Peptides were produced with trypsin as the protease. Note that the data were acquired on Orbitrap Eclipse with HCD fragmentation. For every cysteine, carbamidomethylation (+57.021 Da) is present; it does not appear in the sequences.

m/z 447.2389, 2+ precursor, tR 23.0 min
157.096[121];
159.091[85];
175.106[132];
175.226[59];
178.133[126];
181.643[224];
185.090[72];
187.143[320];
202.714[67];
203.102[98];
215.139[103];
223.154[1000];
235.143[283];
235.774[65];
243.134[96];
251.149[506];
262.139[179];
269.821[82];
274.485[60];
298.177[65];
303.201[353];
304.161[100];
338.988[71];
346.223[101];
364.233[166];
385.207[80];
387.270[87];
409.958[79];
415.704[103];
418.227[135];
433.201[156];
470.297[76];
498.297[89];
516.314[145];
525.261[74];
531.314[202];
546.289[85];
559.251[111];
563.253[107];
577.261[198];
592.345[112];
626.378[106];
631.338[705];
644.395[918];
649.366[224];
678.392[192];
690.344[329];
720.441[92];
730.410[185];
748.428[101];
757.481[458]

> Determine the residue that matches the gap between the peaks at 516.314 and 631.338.
For a gap of 115.024, the match is aspartate (D), with residue mass 115.027.

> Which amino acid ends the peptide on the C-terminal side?
Arginine, R.

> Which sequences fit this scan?
#1 YVDELVR (0.95)

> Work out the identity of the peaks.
{"235.143": "a2", "387.270": "y3", "498.297": "y4-H2O", "516.314": "y4", "631.338": "y5", "730.410": "y6"}
Likely interfering peptide: HIIIDGVK, charge 2, m/z 447.77; its peaks: b2 251.149, y3 303.201, b3 364.233, y4 418.227, y5 531.314, b5 592.345, y6 644.395, b6 649.366, y7 757.481